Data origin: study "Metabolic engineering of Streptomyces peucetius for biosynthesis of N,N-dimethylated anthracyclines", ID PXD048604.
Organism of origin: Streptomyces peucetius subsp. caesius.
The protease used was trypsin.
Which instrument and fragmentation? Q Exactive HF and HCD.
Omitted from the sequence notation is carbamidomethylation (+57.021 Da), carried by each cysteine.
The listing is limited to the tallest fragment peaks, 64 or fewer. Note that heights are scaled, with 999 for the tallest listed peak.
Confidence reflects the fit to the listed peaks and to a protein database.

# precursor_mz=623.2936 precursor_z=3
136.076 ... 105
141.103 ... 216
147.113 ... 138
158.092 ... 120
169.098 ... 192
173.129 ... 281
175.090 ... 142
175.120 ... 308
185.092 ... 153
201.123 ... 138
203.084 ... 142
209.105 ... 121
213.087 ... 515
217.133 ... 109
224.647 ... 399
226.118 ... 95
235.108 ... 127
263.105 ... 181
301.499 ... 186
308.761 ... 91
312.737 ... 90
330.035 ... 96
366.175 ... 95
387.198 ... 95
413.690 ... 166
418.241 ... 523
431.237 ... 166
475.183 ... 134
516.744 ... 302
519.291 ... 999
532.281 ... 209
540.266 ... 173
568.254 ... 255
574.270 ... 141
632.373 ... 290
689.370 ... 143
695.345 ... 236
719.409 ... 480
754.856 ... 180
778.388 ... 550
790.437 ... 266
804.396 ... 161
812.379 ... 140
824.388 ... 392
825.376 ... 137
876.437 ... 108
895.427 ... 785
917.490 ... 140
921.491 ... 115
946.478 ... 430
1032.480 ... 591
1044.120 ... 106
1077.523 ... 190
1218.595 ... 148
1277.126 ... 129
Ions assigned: 136.076: Imm-Y | 217.133: a2 | 431.237: y4 | 475.183: internal PDFD | 516.744: y9^2+ | 532.281: y5 | 574.270: y15^3+ | 695.345: y6 | 754.856: y13^2+ | 812.379: y14^2+ | 824.388: y7 | 895.427: y8 | 1032.480: y9
Possible identities:
1. FPDFDTIHAEYTGQRA: high
Elemental formula: C84H118N22O27
Theoretical neutral mass: 1866.8537 Da
Explained intensity: 27%
Cleavages seen: 9 of 15
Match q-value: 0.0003
Neutral mass: 1866.859 Da
Order taken from the database: F4-I7, G13-A16